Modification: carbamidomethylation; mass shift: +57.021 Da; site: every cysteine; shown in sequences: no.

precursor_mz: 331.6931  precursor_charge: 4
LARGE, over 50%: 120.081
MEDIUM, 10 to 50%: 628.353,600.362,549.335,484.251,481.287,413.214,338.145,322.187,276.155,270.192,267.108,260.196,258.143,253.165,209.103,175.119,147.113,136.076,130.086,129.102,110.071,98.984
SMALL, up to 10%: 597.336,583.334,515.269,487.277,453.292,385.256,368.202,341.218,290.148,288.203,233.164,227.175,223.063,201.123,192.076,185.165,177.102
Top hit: VIRPNFLAHEK
P(correct): 0.99
Modifications: none | Chemical formula: C61H98N18O15 | Calculated monoisotopic mass: 1322.7459 Da | Precursor error: -2.0 ppm | Protein match: Receptor expression-enhancing protein (A0A3Q0KJR0) | Location: 142-152 | Precursor neutral mass: 1322.743 Da | Order taken from the database: V1-F6
What each peak is:
Imm-F 120.081
internal-IRPN 481.287
Imm-H 110.071
y1-H2O 129.102
y4 484.251
y1 147.113
y3 413.214
internal-AHE 338.145
y2-H2O 258.143
y2 276.155
y1-NH3 130.086
internal-LAH 322.187
internal-RPN 368.202
a2 185.165
y5 597.336
internal-RPNF 515.269

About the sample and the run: This sample is of Schistosoma mansoni origin. Experimental condition: material: male posterior third (back end); time: adult, 45 days after mouse infection; sex: male. Proteolysis: trypsin.